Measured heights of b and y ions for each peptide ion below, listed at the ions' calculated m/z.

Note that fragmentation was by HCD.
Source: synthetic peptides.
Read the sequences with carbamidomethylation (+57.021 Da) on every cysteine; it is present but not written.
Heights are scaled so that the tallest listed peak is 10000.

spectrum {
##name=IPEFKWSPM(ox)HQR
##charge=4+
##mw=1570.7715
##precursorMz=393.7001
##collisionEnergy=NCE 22
m/z (Th);INTENSITY;Ion
342.666;300;y5++
386.182;100;y6++
440.236;200;y3
454.552;100;y10+++
479.222;200;y7++
486.903;10000;y11+++
616.803;700;y9++
681.325;400;y10++
684.325;100;y5
}

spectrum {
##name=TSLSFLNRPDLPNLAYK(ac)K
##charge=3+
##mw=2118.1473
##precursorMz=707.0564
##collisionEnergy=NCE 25
m/z (Th);INTENSITY;Ion
147.113;100;y1
189.087;1100;b2
302.171;300;b3
317.218;300;y2
389.203;400;b4
438.253;1200;y7++
480.282;300;y3
494.795;100;y8++
536.271;100;b5
551.319;400;y4
566.293;100;b10++
600.835;200;y10++
622.835;100;b11++
664.403;200;y5
678.885;400;y11++
735.907;2400;y12++
778.446;200;y6
792.449;3701;y13++
865.983;4600;y14++
875.499;800;y7
909.499;10000;y15++
919.500;100;b8
966.041;4700;y16++
988.583;300;y8
1009.557;800;y17++
1131.579;100;b10
1200.662;200;y10
1244.663;400;b11
}

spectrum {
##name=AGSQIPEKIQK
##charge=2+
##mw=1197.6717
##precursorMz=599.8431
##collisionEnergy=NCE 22
m/z (Th);INTENSITY;Ion
129.066;100;b2
147.113;1100;y1
216.098;300;b3
275.171;700;y2
344.156;1700;b4
457.241;3601;b5
492.298;400;y8++
516.350;500;y4
526.790;200;b10++
535.814;1000;y9++
564.325;600;y10++
683.336;300;b7
742.446;10000;y6
855.530;1200;y7
924.515;1000;b9
1052.573;1100;b10
}

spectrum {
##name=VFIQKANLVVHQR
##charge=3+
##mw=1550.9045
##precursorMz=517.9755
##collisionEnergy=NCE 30
m/z (Th);INTENSITY;Ion
175.119;2900;y1
220.622;1100;y3++
247.144;6602;b2
270.156;1000;y4++
303.178;2100;y2
319.690;400;y5++
360.228;400;b3
376.232;400;y6++
401.235;400;b7++
433.254;500;y7++
440.236;5498;y3
457.777;300;b8++
468.772;900;y8++
532.820;5498;y9++
539.305;9800;y4
596.849;3301;y10++
638.373;3899;y5
653.391;10000;y11++
726.925;5698;y12++
751.457;1200;y6
801.462;1600;b7
865.500;2300;y7
914.546;1700;b8
936.537;2900;y8
1013.614;500;b9
1064.632;1700;y9
}

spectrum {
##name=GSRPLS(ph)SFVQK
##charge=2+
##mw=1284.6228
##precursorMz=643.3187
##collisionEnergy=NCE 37
m/z (Th);INTENSITY;Ion
145.061;500;b2
147.113;10000;y1
275.171;4600;y2
301.162;6602;b3
374.240;1100;y3
511.299;4800;b5
}

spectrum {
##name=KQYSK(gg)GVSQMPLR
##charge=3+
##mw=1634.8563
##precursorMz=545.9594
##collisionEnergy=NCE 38
m/z (Th);INTENSITY;Ion
175.119;2800;y1
193.132;400;y3++
257.161;600;b2
288.203;400;y2
375.201;400;b5++
385.256;6201;y3
420.224;900;b3
507.256;600;b4
516.296;5200;y4
565.311;300;y9++
644.355;3000;y5
731.387;10000;y6
749.394;700;b5
806.416;600;b6
830.455;1300;y7
887.477;3101;y8
905.484;400;b7
}

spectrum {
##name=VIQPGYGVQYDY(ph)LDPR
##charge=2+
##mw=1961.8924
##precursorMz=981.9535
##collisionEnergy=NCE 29
m/z (Th);INTENSITY;Ion
175.119;300;y1
213.160;1000;b2
272.172;10000;y2
341.218;1000;b3
387.199;200;y3
658.356;300;b6
743.312;300;y5
811.848;3701;y13++
814.446;200;b8
858.339;300;y6
875.877;300;y14++
1021.403;800;y7
1149.461;200;y8
1248.530;300;y9
1305.551;1200;y10
1468.614;200;y11
1525.636;400;y12
1622.689;2400;y13
}

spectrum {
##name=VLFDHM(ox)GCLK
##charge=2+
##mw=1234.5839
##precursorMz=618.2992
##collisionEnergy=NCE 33
m/z (Th);INTENSITY;Ion
147.113;3799;y1
213.160;9502;b2
260.197;1400;y2
360.228;400;b3
381.175;3799;y6++
420.228;600;y3
438.689;2300;y7++
475.255;400;b4
477.249;3501;y4
488.704;100;b8++
512.223;10000;y8++
568.765;7202;y9++
612.314;900;b5
624.284;2900;y5
759.349;300;b6
761.343;3899;y6
816.371;200;b7
876.370;3701;y7
976.402;900;b8
1023.439;6299;y8
1089.486;400;b9
1136.523;600;y9
}

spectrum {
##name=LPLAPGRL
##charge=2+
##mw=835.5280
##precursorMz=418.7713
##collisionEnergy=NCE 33
m/z (Th);INTENSITY;Ion
211.144;3000;b2
257.161;1801;y5++
313.703;100;y6++
324.228;200;b3
345.224;300;y3
362.229;200;y7++
513.314;10000;y5
626.398;2200;y6
723.451;1700;y7
}

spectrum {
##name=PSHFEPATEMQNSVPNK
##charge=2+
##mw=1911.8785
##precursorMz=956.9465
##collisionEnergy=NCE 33
m/z (Th);INTENSITY;Ion
147.113;700;y1
261.156;1400;y2
322.151;1899;b3
358.208;10000;y3
457.277;500;y4
469.219;1400;b4
598.262;3601;b5
628.274;500;b11++
658.352;200;y6
685.296;200;b12++
766.352;400;b7
786.410;200;y7
864.904;900;y15++
867.400;200;b8
917.451;200;y8
996.442;800;b9
1127.483;600;b10
1147.541;200;y10
1255.541;200;b11
1315.631;2800;y12
1369.584;200;b12
1444.674;500;y13
1456.616;300;b13
1555.685;700;b14
1591.742;200;y14
}

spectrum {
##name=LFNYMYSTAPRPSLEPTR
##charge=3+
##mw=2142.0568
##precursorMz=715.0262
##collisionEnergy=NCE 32
m/z (Th);INTENSITY;Ion
175.119;1100;y1
261.160;3000;b2
373.219;2400;y3
375.203;2100;b3
526.796;1200;y9++
538.266;400;b4
562.315;900;y10++
612.838;1000;y11++
656.354;3899;y12++
669.307;100;b5
737.886;8599;y13++
799.431;700;y7
803.406;7500;y14++
884.938;5400;y15++
885.930;2700;b15++
934.456;600;b16++
941.959;10000;y16++
1015.494;1801;y17++
}

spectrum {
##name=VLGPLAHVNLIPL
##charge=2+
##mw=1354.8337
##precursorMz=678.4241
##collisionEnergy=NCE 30
m/z (Th);INTENSITY;Ion
213.160;300;b2
229.155;10000;y2
451.266;300;b9++
507.808;200;b10++
688.414;400;b7
787.482;500;b8
901.525;500;b9
1014.609;1899;b10
1127.693;2700;b11
}